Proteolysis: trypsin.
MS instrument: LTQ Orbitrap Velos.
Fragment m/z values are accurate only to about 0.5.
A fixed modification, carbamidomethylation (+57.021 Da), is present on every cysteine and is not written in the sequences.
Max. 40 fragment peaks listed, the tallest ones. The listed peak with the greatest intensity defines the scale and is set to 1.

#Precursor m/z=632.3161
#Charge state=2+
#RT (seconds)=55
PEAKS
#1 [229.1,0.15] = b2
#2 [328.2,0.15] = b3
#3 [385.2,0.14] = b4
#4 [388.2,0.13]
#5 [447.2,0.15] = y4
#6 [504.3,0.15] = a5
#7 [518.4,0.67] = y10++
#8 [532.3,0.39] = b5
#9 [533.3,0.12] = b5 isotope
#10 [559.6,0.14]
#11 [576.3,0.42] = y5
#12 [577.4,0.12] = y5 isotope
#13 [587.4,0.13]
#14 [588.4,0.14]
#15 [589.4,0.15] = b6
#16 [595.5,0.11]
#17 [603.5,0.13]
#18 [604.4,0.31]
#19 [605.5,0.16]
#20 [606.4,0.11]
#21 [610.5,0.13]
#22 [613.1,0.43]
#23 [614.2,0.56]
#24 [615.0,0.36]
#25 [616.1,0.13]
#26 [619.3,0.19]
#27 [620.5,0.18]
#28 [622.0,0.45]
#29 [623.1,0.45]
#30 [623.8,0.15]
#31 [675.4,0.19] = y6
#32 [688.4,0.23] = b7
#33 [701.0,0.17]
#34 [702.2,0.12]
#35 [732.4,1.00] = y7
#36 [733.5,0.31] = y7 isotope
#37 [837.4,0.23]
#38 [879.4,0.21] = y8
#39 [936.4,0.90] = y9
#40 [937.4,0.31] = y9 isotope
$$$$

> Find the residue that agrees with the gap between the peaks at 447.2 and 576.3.
Measured gap 129.1 versus residue mass 129.0: a match to glutamate (E).

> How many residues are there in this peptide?
12 residues.

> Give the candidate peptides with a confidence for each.
DLVGFGVENASR, secure, 99%

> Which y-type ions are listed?
y4, y5, y6, y7, y8, y9 and y10.

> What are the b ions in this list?
b2, b3, b4, b5, b6 and b7.

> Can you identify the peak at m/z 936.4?
The peak at m/z 936.4 belongs to y9, i.e. the last 9 residues (GFGVENASR), charge 1+.